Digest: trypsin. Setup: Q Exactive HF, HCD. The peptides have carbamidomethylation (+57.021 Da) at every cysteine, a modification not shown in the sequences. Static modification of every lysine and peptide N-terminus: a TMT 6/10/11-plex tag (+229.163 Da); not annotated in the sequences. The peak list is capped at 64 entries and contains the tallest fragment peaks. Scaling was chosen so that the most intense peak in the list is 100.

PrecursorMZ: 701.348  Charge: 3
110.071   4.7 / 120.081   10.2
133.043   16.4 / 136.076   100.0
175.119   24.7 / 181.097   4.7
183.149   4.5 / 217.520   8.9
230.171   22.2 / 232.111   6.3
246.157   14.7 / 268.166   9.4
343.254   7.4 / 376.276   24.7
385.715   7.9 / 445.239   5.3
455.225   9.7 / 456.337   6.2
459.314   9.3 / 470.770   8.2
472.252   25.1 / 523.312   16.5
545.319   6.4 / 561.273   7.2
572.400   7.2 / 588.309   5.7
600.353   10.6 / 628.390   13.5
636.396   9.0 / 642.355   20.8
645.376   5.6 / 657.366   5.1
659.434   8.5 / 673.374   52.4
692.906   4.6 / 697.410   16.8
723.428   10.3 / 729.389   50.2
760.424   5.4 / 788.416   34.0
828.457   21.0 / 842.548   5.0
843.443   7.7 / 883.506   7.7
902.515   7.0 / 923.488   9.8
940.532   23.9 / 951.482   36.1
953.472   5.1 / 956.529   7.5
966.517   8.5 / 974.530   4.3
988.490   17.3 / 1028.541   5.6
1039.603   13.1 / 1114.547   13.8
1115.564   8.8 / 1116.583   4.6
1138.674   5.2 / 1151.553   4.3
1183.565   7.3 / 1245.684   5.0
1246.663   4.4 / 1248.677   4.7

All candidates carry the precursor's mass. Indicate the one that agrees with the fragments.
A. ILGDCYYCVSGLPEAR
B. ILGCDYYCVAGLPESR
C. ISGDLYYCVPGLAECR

Best fit: A

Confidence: 0.99
Fragment assignments: Y immonium 136.076, y7 729.389, b6 951.482, b5 788.416, y4 472.252, y1 175.119, intact tag 230.171, y8 828.457, y6 642.355, y9 988.490, C(cam) immonium 133.043, y2 246.157, b7 1114.547, b4 628.390, a6 923.488, y4-NH3 455.225, internal GLP 268.166, b1 343.254, b2 456.337, a5 760.424, y10 1151.553